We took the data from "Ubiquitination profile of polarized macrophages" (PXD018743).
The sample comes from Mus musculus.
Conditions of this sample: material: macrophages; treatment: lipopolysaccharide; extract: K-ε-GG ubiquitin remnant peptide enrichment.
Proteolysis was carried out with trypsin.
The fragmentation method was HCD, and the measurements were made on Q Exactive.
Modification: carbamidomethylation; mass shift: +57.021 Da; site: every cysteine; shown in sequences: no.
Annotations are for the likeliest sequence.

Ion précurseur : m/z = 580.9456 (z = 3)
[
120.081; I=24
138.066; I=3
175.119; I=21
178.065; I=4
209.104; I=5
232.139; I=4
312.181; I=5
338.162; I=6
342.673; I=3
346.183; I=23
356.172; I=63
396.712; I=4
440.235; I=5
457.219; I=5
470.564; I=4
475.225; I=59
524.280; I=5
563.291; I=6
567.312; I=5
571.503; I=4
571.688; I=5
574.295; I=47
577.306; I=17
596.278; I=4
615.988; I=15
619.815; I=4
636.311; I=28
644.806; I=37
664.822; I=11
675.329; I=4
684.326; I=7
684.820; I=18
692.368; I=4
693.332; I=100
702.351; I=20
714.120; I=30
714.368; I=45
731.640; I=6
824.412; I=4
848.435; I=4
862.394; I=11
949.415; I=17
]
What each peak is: 175.12 is y1; 232.14 is y2; 346.18 is y3; 475.23 is y4; 574.30 is y5; 702.35 is y6; 949.42 is y8; 596.28 is y9^2+; 644.81 is y10^2+; 693.33 is y11^2+; 356.17 is b3; 396.71 is b6^2+; 457.22 is y4-18; 342.67 is y6-18^2+; 684.33 is y11-18^2+; 684.82 is y11-17^2+; 338.16 is b3-18; 209.10 is int AH; 524.28 is int PPK[GG]S; 120.08 is immonium F
Peptide: FAHPPK[GG]SCQVENGR
Reliability: firm, 99%
Could also be: none
Elemental formula: C73H113N25O23S; Precursor error: -0.7 ppm; Bond coverage: 10 of 13; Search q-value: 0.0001